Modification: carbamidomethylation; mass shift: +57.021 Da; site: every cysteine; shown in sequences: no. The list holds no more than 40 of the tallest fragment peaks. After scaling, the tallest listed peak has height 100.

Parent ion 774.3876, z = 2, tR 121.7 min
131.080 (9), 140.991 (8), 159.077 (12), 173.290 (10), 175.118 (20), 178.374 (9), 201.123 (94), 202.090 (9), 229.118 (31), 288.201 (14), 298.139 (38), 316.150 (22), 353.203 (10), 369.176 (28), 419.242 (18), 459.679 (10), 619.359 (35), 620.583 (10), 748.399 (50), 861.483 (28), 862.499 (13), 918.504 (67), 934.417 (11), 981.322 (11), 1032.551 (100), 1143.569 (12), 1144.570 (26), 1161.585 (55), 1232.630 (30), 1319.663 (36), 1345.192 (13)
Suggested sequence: DLSAENGLESLMLR [very strong]
Formula: C64H110N18O24S; Matched intensity: 86%; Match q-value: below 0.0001; From protein: Carboxypeptidase D (CPD, O75976); Taxon: Homo sapiens; Observed mass: 1546.761 Da
Ions assigned: 175.118 [y1] | 288.201 [y2] | 419.242 [y3] | 619.359 [y5] | 748.399 [y6] | 861.483 [y7] | 918.504 [y8] | 1032.551 [y9] | 1161.585 [y10] | 1232.630 [y11] | 1319.663 [y12] | 229.118 [b2] | 316.150 [b3] | 1143.569 [y10-H2O] | 1144.570 [y10-NH3] | 298.139 [b3-H2O] | 369.176 [b4-H2O] | 201.123 [a2] | 131.080 [int SA-CO] | 159.077 [int SA]

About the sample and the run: The biological source of the sample is Homo sapiens. Sample details: material: retinal pigment epithelium, organelle-enriched fraction; clinical group: early AMD (Minnesota Grading System stage 2). Proteolysis was carried out with trypsin. Instrument of acquisition: Orbitrap Fusion Lumos.